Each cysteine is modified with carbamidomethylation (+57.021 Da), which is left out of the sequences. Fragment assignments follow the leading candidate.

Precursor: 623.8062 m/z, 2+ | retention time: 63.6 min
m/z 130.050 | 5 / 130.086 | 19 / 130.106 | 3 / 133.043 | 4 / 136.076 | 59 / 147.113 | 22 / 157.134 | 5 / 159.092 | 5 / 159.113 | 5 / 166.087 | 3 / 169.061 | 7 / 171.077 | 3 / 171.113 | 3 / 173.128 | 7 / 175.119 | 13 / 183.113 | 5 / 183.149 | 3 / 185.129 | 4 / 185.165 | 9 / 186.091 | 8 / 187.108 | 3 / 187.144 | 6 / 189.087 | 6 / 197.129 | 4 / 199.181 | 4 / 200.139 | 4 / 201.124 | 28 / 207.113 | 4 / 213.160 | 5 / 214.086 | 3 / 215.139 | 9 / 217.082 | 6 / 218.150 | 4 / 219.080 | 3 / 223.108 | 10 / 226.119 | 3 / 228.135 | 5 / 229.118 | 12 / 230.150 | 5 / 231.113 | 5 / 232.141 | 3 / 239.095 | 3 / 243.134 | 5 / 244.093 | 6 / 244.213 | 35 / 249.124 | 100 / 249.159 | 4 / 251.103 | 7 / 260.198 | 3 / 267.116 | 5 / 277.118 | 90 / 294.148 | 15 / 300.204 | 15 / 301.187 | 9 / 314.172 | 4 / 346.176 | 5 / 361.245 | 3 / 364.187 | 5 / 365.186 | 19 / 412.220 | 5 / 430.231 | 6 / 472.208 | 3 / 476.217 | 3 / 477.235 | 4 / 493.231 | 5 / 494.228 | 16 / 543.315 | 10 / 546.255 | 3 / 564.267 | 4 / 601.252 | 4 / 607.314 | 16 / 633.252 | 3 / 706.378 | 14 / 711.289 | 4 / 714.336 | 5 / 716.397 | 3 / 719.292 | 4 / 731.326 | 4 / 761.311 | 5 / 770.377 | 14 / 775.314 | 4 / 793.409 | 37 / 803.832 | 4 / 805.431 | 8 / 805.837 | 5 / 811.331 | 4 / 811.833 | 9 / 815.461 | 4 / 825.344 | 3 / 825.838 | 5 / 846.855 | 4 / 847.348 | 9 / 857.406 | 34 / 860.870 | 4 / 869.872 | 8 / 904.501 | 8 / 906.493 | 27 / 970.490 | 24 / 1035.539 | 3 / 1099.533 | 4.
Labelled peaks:
249.12  a2
277.12  b2
136.08  Y immonium
793.41  y7-CH4SO
857.41  y7
201.12  int. IS
906.49  y8-CH4SO
970.49  y8
147.11  y1
130.09  y1-NH3
365.19  y3
494.23  y4
607.31  y5
294.15  y2
706.38  y6-CH4SO
770.38  y6
543.32  y5-CH4SO
223.11  int. SY-CO
301.19  y3-CH4SO
215.14  int. EI-CO
251.10  int. SY
173.13  int. IS-CO
430.23  y4-CH4SO
493.23  int. EISY
243.13  int. EI
183.11  int. IS-H2O
364.19  int. ISY
346.18  int. ISY-H2O
230.15  y2-CH4SO
1099.53  y9
477.24  b4
314.17  int. LEA
476.22  y4-H2O
219.08  int. AM[Oxidation]
1035.54  y9-CH4SO
Leading candidate: FEISYLEAM[Oxidation]K, 0.99
PTMs: oxidation on M9; Molecular formula: C57H87N11O18S; Mass error: +2.2 ppm; Explained intensity: 65%; Backbone bonds with an ion: 9 of 9; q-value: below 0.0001; Protein's organism: Entamoeba histolytica; Neutral mass: 1245.598 Da

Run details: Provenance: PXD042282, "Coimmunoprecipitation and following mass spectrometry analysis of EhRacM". Sample source (organism): Entamoeba histolytica HM-1:IMSS. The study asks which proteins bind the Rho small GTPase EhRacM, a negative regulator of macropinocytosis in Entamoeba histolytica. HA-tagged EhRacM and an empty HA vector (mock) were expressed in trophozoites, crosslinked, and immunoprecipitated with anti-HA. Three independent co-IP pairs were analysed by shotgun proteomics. Recorded for this sample: strain: HM-1:IMSS; material: trophozoites; genotype: HA-EhRacM overexpression; treatment: DSP crosslinking; medium: BIS medium; extract: anti-HA co-immunoprecipitation eluate. Proteolysis was carried out with trypsin. Instrument of acquisition: Orbitrap Fusion Lumos.